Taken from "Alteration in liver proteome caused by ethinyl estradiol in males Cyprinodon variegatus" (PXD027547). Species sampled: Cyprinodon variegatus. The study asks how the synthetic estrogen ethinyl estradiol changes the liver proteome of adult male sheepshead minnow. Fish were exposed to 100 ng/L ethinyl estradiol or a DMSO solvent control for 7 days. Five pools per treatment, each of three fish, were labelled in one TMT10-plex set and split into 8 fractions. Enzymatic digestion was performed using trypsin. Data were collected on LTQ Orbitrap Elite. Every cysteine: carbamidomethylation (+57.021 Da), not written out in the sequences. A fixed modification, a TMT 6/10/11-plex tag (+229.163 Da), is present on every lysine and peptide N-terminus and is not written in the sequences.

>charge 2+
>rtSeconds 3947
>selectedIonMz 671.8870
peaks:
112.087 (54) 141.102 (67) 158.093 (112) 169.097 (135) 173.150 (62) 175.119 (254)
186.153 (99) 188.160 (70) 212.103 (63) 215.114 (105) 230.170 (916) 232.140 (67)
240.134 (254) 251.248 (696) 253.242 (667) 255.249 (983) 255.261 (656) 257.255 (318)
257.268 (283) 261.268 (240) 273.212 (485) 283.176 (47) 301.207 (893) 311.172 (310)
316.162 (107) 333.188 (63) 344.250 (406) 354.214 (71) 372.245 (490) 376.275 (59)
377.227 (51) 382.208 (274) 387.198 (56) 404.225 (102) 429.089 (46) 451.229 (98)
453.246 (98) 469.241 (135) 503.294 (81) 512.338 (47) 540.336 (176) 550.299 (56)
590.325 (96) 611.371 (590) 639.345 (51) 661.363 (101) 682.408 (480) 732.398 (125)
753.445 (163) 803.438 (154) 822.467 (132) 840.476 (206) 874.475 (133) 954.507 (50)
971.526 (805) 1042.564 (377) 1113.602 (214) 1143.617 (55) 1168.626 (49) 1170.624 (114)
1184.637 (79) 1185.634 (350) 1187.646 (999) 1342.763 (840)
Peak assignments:
mz,ion
230.170,tag ion
301.207,b1
1342.763,p
971.526,y11
611.371,b5
372.245,b2
273.212,a1
682.408,b6
344.250,a2
1042.564,y12
311.172,internal APAA
382.208,internal PAAAA
175.119,y1
240.134,internal APA
840.476,b8
540.336,b4
753.445,b7
803.438,y9
469.241,internal PAAAAS
169.097,internal AP
874.475,y10
822.467,b8-H2O
732.398,y8
158.093,y1-NH3
316.162,y3-NH3
215.114,y2-NH3
404.225,y4
661.363,y7
590.325,y6
503.294,y5
141.102,internal AP-CO
232.140,y2
333.188,y3
387.198,y4-NH3
112.087,imm(R-NH3)
954.507,y11-NH3
512.338,a4
Best hit: AAPAAAASVATGR
ID confidence: confident
Not ruled out: nothing close
Molecular formula: C54[13C]4H100N17[15N]O18
Calculated mass: 1341.7568 Da
Precursor error: +2.0 ppm
Matched intensity: 60%
Bond coverage: 12 of 12
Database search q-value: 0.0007
From protein: ATP synthase subunit beta (A0A3Q2CPA7)
Protein positions: 40-52
Organism: Cyprinodon variegatus
Observed mass: 1341.759 Da
Specificity: one end was not made by the enzyme